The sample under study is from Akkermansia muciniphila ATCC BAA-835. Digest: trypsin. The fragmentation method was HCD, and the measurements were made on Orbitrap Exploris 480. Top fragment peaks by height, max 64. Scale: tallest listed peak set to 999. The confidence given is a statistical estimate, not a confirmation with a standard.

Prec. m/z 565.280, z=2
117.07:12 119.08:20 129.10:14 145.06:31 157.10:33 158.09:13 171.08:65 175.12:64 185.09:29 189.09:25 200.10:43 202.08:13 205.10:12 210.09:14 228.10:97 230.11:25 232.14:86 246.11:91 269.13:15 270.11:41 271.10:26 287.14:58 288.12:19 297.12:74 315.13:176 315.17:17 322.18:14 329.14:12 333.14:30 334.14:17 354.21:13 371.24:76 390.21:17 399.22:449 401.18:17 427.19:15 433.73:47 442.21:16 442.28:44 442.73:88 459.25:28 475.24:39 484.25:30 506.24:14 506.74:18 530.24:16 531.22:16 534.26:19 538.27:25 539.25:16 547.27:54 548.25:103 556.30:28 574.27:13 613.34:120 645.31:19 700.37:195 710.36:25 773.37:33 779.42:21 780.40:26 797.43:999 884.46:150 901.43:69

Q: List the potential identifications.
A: SGTSPSGNAPVR
Assignment confidence: high

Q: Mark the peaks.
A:
175.12 → y1
371.24 → y3
442.28 → y4
613.34 → y6
700.37 → y7
797.43 → y8
399.22 → y8^2
884.46 → y9
442.73 → y9^2
145.06 → b2
246.11 → b3
333.14 → b4
158.09 → y1-NH3
354.21 → y3-NH3
779.42 → y8-H2O
780.40 → y8-NH3
390.21 → y8-H2O^2
433.73 → y9-H2O^2
484.25 → y10-H2O^2
228.10 → b3-H2O
315.13 → b4-H2O
117.07 → a2
157.10 → internal-SP-CO
171.08 → internal-TS-H2O
185.09 → internal-SP
189.09 → internal-TS
329.14 → internal-SPSG

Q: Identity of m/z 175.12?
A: The signal at m/z 175.12 corresponds to y1, namely the last residue (R), charge 1+.

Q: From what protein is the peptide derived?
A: DUF2851 family protein (Amuc_1121, B2UR62), residues 154 to 165.

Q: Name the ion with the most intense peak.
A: m/z 797.43 is y8: the last 8 residues (PSGNAPVR), charge 1+.